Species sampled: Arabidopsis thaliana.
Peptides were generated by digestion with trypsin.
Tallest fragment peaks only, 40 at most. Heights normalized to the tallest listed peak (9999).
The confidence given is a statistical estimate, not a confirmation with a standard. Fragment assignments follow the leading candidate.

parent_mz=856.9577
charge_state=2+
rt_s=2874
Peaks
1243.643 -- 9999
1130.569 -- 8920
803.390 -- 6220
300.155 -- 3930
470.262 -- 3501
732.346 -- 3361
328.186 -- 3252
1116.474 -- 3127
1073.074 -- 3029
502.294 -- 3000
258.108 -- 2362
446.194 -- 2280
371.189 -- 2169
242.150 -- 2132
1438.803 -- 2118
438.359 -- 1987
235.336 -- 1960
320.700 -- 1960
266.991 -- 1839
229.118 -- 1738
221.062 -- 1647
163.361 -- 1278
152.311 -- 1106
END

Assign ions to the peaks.
229.118 -> b2 | 242.150 -> int. AAV | 258.108 -> int. DAA | 300.155 -> b3 | 328.186 -> int. VLD | 371.189 -> b4 | 470.262 -> b5 | 502.294 -> y5 | 732.346 -> y7 | 803.390 -> y8 | 1130.569 -> y11 | 1243.643 -> y12

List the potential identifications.
LDAAVLDLVADDGQGIK (firm)

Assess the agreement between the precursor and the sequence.
A theoretical m/z of 856.9569 puts the error at +0.9 ppm.

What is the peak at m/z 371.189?
The peak at m/z 371.189 belongs to b4, i.e. the first 4 residues (LDAA), charge 1+.

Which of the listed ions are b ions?
b2, b3, b4 and b5.